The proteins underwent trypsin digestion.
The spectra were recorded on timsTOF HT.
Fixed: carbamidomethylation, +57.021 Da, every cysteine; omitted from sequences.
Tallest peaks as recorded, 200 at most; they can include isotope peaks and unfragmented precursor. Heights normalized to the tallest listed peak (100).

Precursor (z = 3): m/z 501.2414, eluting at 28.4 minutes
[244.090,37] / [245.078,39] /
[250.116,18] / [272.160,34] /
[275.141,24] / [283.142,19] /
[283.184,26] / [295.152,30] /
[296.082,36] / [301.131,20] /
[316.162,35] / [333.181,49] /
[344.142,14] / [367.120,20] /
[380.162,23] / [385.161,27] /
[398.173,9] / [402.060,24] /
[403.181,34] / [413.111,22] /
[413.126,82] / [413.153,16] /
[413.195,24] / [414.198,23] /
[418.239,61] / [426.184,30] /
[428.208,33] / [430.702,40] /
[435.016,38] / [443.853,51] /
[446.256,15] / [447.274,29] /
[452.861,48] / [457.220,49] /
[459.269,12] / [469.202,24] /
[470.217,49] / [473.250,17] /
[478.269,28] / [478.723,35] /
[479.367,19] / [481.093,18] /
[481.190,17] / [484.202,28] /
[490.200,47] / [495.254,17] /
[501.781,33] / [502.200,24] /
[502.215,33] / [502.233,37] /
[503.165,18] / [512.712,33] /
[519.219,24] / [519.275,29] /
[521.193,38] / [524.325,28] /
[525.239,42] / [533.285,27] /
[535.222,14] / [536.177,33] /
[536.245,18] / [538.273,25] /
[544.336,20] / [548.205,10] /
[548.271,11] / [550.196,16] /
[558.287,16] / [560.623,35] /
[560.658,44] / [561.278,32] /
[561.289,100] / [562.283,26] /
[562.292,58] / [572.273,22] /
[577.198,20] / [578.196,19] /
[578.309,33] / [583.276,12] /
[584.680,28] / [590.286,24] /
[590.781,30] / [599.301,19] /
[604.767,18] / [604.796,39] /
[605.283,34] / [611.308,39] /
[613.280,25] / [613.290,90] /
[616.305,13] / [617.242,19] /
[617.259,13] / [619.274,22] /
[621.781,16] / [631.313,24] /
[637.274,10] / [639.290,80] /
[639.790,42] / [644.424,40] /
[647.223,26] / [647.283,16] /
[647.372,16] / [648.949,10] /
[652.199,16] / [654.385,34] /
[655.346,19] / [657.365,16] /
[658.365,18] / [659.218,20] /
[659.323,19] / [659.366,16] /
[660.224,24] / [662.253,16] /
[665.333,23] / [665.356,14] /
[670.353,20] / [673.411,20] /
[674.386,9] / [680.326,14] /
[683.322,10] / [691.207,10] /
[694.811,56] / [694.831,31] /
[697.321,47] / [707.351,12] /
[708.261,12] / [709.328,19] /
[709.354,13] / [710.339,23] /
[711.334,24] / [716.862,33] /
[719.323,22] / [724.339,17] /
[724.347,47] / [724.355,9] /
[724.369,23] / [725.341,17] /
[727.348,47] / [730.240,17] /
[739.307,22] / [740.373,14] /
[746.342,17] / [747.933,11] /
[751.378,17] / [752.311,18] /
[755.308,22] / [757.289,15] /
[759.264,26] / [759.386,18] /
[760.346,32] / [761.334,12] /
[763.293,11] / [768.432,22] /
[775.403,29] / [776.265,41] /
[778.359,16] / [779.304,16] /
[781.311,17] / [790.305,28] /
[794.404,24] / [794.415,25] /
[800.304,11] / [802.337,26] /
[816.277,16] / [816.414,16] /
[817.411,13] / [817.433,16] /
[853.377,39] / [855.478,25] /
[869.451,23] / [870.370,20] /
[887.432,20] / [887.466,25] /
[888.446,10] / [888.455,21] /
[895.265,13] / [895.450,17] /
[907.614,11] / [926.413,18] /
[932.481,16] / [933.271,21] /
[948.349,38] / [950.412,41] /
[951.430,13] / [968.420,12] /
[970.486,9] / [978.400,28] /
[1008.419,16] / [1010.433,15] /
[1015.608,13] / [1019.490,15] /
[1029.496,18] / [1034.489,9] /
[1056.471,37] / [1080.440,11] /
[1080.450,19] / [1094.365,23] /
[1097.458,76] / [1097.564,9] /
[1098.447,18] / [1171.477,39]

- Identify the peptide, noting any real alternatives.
  LYKEDEYDLDAK, 0.99

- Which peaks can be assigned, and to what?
  * 446.256 = y4
* 561.289 = y5
* 724.347 = y6
* 968.420 = y8
* 1097.458 = y9
* 613.280 = y10++
* 694.811 = y11++
* 778.359 = b6
* 950.412 = y8-H2O
* 1080.440 = y9-NH3
* 604.767 = y10-NH3++
* 631.313 = b5-H2O
* 760.346 = b6-H2O
* 761.334 = b6-NH3
* 562.292 = y5 isotope

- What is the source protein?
  Hydrogenase maturation protease (NEF87_001630, A0ABY6HP97), residues 150 to 161.

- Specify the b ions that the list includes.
  b6.

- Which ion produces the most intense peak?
  It is y5 at m/z 561.289: the last 5 residues (DLDAK), charge 1+.

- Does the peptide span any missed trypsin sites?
  The peptide has 1, after K3.